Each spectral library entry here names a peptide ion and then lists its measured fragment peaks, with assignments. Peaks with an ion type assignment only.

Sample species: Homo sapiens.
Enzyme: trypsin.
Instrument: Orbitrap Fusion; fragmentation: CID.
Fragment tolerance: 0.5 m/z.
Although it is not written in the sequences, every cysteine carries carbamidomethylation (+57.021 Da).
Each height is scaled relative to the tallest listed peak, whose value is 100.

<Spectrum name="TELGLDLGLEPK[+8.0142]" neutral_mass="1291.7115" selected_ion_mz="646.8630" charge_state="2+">
<mzs>629.1 637.9 630.1 532.1 779.4 551.2 1062.5 252.1 231.0 949.5 912.3 1041.4 344.1 601.2 799.3 363.2 1023.5 381.2 950.3 552.4 913.3 496.2 494.2 401.1</mzs>
<intensities>100 43 37 16 15 13 12 11 9 8 7 7 7 6 5 5 5 5 5 5 5 4 4 4</intensities>
<ion>"b6" "p-H2O++" "b6 M+1" "y10++" "y7" "y5" "y10" "y2" "b2" "y9" "b9" "b10" "b3" "a6" "b8" "y3-H2O" "b10-H2O" "y3" "y9 M+1" "y5 M+1" "b9 M+1" "b5-H2O" "y4" "b4"</ion>
</Spectrum>
Conf.: almost certain